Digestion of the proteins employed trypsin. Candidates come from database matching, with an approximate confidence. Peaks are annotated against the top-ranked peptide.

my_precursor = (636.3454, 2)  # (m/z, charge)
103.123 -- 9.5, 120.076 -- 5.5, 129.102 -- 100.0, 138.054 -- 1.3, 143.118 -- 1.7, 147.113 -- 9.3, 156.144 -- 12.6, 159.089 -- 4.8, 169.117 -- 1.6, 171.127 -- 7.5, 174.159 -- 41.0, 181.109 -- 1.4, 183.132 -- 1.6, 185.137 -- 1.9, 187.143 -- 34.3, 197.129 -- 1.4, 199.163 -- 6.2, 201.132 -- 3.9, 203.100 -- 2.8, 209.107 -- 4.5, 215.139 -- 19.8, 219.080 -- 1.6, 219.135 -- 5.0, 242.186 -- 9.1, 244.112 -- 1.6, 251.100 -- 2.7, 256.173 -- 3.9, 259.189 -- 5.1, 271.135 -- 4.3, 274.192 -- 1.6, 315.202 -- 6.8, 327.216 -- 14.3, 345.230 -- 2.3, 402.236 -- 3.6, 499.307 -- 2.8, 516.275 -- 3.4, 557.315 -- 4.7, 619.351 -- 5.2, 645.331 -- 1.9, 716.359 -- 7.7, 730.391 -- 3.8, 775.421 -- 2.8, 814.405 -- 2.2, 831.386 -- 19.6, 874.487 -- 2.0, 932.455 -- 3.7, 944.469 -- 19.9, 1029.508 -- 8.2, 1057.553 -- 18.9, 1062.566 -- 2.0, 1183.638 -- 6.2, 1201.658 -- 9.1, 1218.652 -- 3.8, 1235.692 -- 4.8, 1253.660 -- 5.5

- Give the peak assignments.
  147.113 y_1; 315.202 y_3; 402.236 y_4; 516.275 y_5; 716.359 y_7; 831.386 y_8; 944.469 y_9; 1057.553 y_10; 215.139 b_2; 129.102 y_1-H2O; 197.129 b_2-H2O; 187.143 a_2

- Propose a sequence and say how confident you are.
  #1 TIILDAENSPAK - 99%

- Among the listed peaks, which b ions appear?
  b2.